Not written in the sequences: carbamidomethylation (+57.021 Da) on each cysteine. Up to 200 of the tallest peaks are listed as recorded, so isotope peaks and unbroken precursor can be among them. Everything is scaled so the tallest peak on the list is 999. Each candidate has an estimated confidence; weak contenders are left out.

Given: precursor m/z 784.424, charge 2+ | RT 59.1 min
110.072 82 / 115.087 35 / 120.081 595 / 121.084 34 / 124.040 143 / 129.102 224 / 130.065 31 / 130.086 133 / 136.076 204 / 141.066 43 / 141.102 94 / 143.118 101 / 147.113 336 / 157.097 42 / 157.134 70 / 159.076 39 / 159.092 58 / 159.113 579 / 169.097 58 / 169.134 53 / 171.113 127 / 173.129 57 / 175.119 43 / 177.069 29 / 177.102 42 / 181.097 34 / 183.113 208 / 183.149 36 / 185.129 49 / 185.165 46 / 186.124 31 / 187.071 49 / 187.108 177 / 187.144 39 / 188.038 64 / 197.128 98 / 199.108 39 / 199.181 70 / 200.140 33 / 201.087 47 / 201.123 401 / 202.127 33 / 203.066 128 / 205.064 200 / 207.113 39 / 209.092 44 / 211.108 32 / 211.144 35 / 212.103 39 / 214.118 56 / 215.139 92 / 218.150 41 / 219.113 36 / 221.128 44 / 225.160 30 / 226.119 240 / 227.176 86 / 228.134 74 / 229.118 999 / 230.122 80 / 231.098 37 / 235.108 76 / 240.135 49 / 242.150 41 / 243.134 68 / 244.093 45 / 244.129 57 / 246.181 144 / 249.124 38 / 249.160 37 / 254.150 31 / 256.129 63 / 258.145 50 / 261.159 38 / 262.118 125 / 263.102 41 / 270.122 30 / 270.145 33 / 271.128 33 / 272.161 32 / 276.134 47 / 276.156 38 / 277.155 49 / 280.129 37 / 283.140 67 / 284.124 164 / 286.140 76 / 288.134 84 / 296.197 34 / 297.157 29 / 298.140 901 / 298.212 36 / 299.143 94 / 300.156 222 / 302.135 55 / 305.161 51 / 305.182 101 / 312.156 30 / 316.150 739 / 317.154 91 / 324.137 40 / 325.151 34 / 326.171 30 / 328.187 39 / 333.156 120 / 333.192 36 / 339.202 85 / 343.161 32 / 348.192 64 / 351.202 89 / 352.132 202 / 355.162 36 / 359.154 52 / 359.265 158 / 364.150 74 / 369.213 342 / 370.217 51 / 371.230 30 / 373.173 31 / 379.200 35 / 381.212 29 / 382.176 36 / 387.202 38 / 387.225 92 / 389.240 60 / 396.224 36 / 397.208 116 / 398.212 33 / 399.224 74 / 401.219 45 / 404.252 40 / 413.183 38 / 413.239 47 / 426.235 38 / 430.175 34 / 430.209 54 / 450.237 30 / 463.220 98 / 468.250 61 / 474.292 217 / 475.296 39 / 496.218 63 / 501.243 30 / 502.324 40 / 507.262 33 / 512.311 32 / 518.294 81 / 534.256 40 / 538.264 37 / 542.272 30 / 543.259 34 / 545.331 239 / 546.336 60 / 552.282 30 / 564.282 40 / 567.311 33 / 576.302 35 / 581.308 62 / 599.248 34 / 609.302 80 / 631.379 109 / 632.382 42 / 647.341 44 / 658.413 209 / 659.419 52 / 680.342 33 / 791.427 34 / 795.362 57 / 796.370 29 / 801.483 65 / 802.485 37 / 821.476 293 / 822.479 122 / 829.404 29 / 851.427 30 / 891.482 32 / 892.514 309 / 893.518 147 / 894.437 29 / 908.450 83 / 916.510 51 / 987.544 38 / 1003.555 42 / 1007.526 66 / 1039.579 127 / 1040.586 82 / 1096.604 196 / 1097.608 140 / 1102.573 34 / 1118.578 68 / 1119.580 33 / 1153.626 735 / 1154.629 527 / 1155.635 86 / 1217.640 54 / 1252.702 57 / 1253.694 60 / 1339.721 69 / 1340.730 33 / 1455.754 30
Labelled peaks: 147.113 y1, 246.181 y2, 359.265 y3, 474.292 y4, 545.331 y5, 658.413 y6, 821.476 y7, 892.514 y8, 1039.579 y9, 1096.604 y10, 1153.626 y11, 1252.702 y12, 1339.721 y13, 229.118 b2, 316.150 b3, 129.102 y1-H2O, 130.086 y1-NH3, 211.108 b2-H2O, 298.140 b3-H2O, 397.208 b4-H2O, 201.123 a2, 157.097 int(VG), 157.134 int(LA-CO), 159.076 int(AD-CO), 159.113 int(SV-CO), 169.097 int(SV-H2O), 185.129 int(LA), 187.071 int(AD), 187.108 int(SV), 203.066 int(DS), 207.113 int(AY-CO), 214.118 int(VGG), 219.113 int(FA), 226.119 int(SVG-H2O), 235.108 int(AY), 244.129 int(SVG), 249.160 int(YL-CO), 262.118 int(GGF), 276.134 int(GFA), 277.155 int(YL), 284.124 int(DSV-H2O), 300.156 int(LAD), 302.135 int(DSV), 328.187 int(DLV), 333.156 int(GGFA), 348.192 int(AYL), 359.154 int(DSVG), 382.176 int(FAY), 399.224 int(ADLV), 413.239 int(LADL), 463.220 int(YLAD), 120.081 F immonium, 136.076 Y immonium, 121.084 F immonium iso1, 202.127 a2 iso1, 230.122 b2 iso1, 299.143 b3-H2O iso1, 317.154 b3 iso1, 398.212 b4-H2O iso1, 475.296 y4 iso1, 546.336 y5 iso1, 659.419 y6 iso1, 822.479 y7 iso1, 893.518 y8 iso1, 1040.586 y9 iso1, 1097.608 y10 iso1, 1154.629 y11 iso1, 1155.635 y11 iso2, 1253.694 y12 iso1, 1340.730 y13 iso1
Candidates, best first:
#1 LDSVGGFAYLADLVK (prob. 0.99)
Modified residues: none
Monoisotopic mass: 1566.8294 Da
Bonds covered: 13 of 14
Protein's organism: Aliivibrio salmonicida
Measured neutral mass: 1566.833 Da
Further peaks fit a co-eluting peptide: M[Oxidation]GFVDDVTWILEK, 2+, precursor 784.89. Ions: 205.064 b2, 276.156 y2, 352.132 b3, 389.240 y3, 502.324 y4, 1118.578 y9, 1217.640 y10

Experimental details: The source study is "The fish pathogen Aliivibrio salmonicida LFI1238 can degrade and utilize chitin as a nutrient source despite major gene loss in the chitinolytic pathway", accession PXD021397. The origin of the sample is Aliivibrio salmonicida LFI1238. Sample details: strain: LFI1238; medium: minimal medium with 1% beta-chitin as sole carbon source; time: mid-exponential phase. Enzyme used for proteolysis: trypsin. Spectra from Q Exactive, fragmentation method HCD.